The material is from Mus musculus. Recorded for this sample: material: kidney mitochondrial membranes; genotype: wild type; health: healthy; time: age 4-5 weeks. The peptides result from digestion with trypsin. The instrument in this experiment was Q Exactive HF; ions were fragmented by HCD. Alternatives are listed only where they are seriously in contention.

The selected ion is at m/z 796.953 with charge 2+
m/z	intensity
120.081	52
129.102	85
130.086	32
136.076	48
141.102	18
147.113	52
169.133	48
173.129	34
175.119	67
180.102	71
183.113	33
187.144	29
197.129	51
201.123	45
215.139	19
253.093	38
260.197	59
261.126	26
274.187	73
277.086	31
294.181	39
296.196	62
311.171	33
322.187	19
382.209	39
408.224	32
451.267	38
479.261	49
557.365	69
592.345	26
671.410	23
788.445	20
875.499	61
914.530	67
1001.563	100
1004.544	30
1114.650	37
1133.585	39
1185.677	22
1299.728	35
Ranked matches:
#1 PPVNAISPTVITEVR (99%)
PTMs: none
Matched intensity: 39%
Cleavages seen: 7 of 14
Protein: Peroxisomal bifunctional enzyme (Ehhadh, Q9DBM2)
Termini: one end was not made by the enzyme
Order not fixed by the main ion series: P1-V3, P8-E13
Peak annotations: [(175.119, "y1"), (274.187, "y2"), (914.530, "y8"), (1001.563, "y9"), (1114.650, "y10"), (1185.677, "y11"), (1299.728, "y12"), (294.181, "b3"), (408.224, "b4"), (479.261, "b5"), (592.345, "b6"), (451.267, "a5"), (788.445, "precursor-NH3++"), (311.171, "internal-PVN"), (382.209, "internal-PVNA")]